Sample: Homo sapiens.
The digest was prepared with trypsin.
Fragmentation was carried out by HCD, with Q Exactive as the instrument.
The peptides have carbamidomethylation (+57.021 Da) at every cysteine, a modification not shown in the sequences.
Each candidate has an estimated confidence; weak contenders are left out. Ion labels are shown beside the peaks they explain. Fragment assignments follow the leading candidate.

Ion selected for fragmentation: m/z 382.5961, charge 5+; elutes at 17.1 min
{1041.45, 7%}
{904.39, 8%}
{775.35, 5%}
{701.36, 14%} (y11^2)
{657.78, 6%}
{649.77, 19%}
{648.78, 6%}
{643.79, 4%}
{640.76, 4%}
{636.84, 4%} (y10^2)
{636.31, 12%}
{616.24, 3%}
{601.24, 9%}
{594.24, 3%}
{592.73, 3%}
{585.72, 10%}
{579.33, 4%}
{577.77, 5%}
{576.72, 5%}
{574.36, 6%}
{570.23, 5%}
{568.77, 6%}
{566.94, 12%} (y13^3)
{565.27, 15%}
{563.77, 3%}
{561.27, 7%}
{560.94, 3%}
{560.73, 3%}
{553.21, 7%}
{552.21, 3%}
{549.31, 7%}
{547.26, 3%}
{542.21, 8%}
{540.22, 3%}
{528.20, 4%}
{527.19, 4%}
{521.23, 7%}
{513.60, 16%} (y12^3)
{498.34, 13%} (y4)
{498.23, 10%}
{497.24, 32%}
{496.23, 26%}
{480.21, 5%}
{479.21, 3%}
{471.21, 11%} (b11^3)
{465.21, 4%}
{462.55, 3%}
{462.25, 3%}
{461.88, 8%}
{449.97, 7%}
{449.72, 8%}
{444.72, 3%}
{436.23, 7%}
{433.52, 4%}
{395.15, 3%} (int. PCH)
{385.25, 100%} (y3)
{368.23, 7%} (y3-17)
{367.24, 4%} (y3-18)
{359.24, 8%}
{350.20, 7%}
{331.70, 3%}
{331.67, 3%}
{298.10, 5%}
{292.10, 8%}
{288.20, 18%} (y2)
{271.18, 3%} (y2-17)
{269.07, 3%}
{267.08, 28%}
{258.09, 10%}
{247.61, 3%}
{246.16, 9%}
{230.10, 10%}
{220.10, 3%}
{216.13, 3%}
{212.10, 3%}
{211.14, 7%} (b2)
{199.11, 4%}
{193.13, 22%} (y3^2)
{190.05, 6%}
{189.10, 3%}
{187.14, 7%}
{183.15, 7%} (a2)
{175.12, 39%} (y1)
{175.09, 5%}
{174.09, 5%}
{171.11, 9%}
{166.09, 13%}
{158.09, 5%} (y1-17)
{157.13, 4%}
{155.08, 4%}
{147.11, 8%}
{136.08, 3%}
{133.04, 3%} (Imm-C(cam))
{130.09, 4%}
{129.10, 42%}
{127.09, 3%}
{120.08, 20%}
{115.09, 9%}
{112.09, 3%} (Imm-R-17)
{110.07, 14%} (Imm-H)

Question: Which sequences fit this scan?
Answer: LPCHENRECSKLPLR (firm, 99%)